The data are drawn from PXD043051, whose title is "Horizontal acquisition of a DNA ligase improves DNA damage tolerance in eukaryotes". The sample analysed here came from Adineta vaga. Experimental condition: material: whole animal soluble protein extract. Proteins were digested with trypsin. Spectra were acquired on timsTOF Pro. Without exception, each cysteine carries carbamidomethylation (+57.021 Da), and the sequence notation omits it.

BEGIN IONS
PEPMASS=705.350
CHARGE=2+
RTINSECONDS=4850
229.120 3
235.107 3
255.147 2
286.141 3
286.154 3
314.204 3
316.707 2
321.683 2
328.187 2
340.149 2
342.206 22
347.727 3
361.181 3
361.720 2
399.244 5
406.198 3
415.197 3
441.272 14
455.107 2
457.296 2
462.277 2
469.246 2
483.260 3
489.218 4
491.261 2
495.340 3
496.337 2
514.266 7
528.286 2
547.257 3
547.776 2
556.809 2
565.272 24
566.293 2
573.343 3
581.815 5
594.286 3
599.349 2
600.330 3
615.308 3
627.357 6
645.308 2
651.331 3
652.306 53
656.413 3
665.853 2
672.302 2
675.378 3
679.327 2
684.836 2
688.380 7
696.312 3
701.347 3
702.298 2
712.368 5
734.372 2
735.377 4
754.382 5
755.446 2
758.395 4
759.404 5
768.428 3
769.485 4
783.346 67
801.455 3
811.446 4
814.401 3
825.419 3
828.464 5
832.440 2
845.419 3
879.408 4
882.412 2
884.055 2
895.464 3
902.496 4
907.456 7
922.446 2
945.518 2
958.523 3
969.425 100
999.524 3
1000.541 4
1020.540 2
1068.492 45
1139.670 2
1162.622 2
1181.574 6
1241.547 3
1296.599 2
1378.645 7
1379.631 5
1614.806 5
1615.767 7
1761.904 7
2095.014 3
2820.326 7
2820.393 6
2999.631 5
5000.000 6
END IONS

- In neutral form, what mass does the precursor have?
  (m/z − 1.00728) × 2 = 1408.685 Da.

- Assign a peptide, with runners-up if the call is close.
  LDIVWMSGFGER
Confidence in the match: 0.99

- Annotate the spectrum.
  {"b2": 229.120, "y2-H2O": 286.154, "a3": 314.204, "internal DIV": 328.187, "b3": 342.206, "y3": 361.181, "b4": 441.272, "internal DIVW": 514.266, "y5-H2O": 547.257, "y5": 565.272, "b5": 627.357, "y6": 652.306, "b6": 758.395, "y7": 783.346, "b7": 845.419, "y8": 969.425, "y9": 1068.492, "y10": 1181.574, "y11": 1296.599}

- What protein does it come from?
  Trafficking protein particle complex subunit 13-like protein (EDS130_LOCUS66, A0A815XB35, Adineta ricciae), residues 290 to 301; number of other genes with the same peptide: 7.

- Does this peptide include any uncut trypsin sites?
  Zero missed sites.

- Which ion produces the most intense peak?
  The peak at m/z 969.425 is assigned to y8, which represents the last 8 residues (WMSGFGER), charge 1+.

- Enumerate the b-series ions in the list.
  b2, b3, b4, b5, b6 and b7.